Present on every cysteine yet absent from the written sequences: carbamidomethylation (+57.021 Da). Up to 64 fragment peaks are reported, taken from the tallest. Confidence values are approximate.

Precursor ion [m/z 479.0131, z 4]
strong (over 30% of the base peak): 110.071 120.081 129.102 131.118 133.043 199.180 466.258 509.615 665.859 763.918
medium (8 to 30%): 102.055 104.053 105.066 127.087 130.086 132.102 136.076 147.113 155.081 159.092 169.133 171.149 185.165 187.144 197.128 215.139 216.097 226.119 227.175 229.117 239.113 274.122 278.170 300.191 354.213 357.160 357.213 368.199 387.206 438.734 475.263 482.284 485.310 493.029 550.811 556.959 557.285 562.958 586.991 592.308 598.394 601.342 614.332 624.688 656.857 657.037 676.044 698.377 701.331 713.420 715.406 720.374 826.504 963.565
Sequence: LLCPVETHHIDIKGPAL (prob. 0.99)
Monoisotopic mass: 1912.0241 Da
Mass error: -0.4 ppm
Intensity explained: 46%
Protein match: von Willebrand factor A domain-containing protein 8 (VWA8, A3KMH1)
Protein's organism: Homo sapiens
Precursor neutral mass: 1912.023 Da
Residues the ladder does not order: P4-V5, P15-A16
Ion assignments: 102.06: imm(E), 110.07: imm(H), 132.10: y1, 133.04: imm(C(cam)), 199.18: a2, 226.12: int(GPA), 227.18: b2, 300.19: y3, 354.21: int(KGPA), 357.16: int(CPV), 357.21: y4, 387.21: b3, 482.28: y9²⁺, 485.31: y5, 509.62: y14³⁺, 550.81: y10²⁺, 562.96: y15³⁺, 598.39: y6, 601.34: y11²⁺, 656.86: y12-H2O²⁺, 665.86: y12²⁺, 701.33: int(PVETHH), 713.42: y7, 763.92: y14²⁺, 826.50: y8, 963.57: y9

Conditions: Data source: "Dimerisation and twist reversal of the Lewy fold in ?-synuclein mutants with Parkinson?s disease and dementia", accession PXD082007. organism=Homo sapiens. Recorded for this sample: material: brain; extract: sarkosyl-insoluble fraction; method: label-free LC-MS/MS, Q Exactive Plus. The digesting enzyme was trypsin. Precursors were fragmented using HCD.